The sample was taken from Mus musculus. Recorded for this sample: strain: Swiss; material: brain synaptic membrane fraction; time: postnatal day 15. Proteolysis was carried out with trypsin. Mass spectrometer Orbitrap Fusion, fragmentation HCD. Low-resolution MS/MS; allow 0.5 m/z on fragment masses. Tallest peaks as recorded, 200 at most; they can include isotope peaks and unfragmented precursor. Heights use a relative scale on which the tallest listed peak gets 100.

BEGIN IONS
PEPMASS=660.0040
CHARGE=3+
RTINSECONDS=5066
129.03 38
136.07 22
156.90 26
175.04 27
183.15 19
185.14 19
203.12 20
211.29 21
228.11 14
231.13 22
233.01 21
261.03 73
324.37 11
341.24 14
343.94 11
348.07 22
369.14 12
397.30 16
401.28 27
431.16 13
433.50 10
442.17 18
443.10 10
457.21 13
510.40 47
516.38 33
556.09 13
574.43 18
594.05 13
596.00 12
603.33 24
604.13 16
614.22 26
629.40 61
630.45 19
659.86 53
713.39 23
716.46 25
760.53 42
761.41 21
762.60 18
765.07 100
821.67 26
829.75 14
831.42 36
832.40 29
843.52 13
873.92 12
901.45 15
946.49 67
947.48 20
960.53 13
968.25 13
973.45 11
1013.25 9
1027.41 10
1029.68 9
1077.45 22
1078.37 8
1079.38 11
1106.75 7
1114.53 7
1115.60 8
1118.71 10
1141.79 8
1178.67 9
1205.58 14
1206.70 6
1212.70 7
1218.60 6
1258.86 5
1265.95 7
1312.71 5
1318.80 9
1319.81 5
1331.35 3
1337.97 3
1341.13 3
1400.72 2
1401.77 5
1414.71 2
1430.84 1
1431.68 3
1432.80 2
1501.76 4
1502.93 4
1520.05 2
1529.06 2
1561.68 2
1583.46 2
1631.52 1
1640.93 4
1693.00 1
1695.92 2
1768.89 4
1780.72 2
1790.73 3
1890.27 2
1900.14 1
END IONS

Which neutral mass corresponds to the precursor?
1976.990 Da, obtained as 3 × (m/z − 1.00728).

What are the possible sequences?
TGKTPEVSTMDAMLDLIR [very high]

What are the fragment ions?
946.49: y8
629.40: y5
760.53: y6
831.42: y7
516.38: y4
175.04: y1
401.28: y3
614.22: b6
713.39: b7
1077.45: y9
761.41: y6 iso1
947.48: y8 iso1
630.45: y5 iso1
574.43: b11++
442.17: b9-H2O++
901.45: b9
457.21: a5
1178.67: y10
1078.37: y9 iso1
1218.60: b12

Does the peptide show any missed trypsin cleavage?
Uncut after K3; total 1.

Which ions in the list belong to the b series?
b6, b7, b9, b11 and b12.

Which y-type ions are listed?
y1, y3, y4, y5, y6, y7, y8, y9 and y10.

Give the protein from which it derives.
Excitatory amino acid transporter 3 (Slc1a1, P51906), residues 130 to 147.